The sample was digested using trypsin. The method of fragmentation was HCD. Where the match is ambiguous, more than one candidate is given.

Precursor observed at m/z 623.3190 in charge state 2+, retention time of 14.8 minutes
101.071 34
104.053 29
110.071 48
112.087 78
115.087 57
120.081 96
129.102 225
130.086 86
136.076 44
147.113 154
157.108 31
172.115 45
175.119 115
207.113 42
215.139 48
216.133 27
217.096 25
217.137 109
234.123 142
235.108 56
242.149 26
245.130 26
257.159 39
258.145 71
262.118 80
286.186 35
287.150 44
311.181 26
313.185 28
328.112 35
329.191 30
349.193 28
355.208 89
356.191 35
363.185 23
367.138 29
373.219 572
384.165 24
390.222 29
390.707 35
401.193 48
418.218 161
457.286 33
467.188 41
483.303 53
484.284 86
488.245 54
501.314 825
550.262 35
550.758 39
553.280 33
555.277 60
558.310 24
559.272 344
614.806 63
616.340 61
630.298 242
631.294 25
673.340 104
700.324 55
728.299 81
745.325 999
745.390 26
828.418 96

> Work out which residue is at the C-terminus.
K, lysine.

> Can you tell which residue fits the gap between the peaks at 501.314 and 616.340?
The peaks are 115.026 apart, matching aspartate (D) with residue mass 115.027.

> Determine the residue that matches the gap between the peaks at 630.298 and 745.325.
The separation is 115.027, consistent with aspartate (D) at residue mass 115.027.

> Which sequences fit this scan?
NFRPDDPTRK - high

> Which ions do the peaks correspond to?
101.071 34 ?
104.053 29 ?
110.071 48 ?
112.087 78 imm R-NH3
115.087 57 ?
120.081 96 imm F
129.102 225 y1-H2O
130.086 86 y1-NH3
136.076 44 ?
147.113 154 y1
157.108 31 ?
172.115 45 ?
175.119 115 ?
207.113 42 ?
215.139 48 ?
216.133 27 ?
217.096 25 ?
217.137 109 ?
234.123 142 a2
235.108 56 ?
242.149 26 ?
245.130 26 ?
257.159 39 ?
258.145 71 ?
262.118 80 b2
286.186 35 y2-NH3
287.150 44 ?
311.181 26 ?
313.185 28 ?
328.112 35 internal-PDD
329.191 30 ?
349.193 28 ?
355.208 89 internal-PTR
356.191 35 ?
363.185 23 ?
367.138 29 ?
373.219 572 ?
384.165 24 ?
390.222 29 a3
390.707 35 ?
401.193 48 b3-NH3
418.218 161 b3
457.286 33 ?
467.188 41 ?
483.303 53 y4-H2O
484.284 86 y4-NH3
488.245 54 ?
501.314 825 y4
550.262 35 b9^2
550.758 39 ?
553.280 33 ?
555.277 60 ?
558.310 24 ?
559.272 344 ?
614.806 63 precursor-NH3^2
616.340 61 y5
630.298 242 b5
631.294 25 ?
673.340 104 ?
700.324 55 ?
728.299 81 b6-NH3
745.325 999 b6
745.390 26 ?
828.418 96 y7

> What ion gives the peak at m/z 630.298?
m/z 630.298 is b5: the first 5 residues (NFRPD), charge 1+.

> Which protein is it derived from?
Dynamin-2 (Dnm2, P39054), residues 316 to 325.

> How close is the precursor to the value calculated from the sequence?
Referenced to the computed m/z of 623.3204, the error is -2.2 ppm.